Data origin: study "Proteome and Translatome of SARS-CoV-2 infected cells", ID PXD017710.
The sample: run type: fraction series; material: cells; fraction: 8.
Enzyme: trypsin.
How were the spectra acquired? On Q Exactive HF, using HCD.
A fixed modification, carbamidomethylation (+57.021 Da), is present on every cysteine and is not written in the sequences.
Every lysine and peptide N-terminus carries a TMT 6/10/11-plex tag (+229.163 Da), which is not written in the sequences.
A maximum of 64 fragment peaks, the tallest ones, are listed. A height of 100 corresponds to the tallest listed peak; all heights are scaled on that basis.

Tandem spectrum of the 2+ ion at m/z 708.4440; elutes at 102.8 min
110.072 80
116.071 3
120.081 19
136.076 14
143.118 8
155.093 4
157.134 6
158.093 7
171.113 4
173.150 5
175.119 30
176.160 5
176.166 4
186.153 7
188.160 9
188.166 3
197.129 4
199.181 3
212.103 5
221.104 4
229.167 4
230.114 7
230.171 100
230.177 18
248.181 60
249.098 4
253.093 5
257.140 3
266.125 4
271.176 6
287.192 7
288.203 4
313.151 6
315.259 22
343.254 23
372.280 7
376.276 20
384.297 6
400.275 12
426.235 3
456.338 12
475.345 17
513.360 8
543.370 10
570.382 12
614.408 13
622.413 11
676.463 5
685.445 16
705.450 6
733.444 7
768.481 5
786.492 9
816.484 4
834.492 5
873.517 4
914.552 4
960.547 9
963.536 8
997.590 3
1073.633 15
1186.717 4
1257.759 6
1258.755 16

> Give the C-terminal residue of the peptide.
It is arginine (R).

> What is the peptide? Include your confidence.
ILSAATQTLLR [almost certain]

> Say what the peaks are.
  230.17 cleaved tag
  175.12 y1
  343.25 b1
  315.26 a1
  685.45 b5
  1073.63 y10
  614.41 b4
  456.34 b2
  543.37 b3
  960.55 y9
  786.49 b6
  230.11 SAA internal
  158.09 y1-NH3
  271.18 y2-NH3
  212.10 SAA-H2O internal
  768.48 b6-H2O
  873.52 y8
  914.55 b7
  288.20 y2
  997.59 b8-H2O

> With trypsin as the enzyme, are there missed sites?
No, none.

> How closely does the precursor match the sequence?
By calculation the m/z is 708.4428, which means an error of +1.7 ppm.

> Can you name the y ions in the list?
y1, y2, y8, y9 and y10.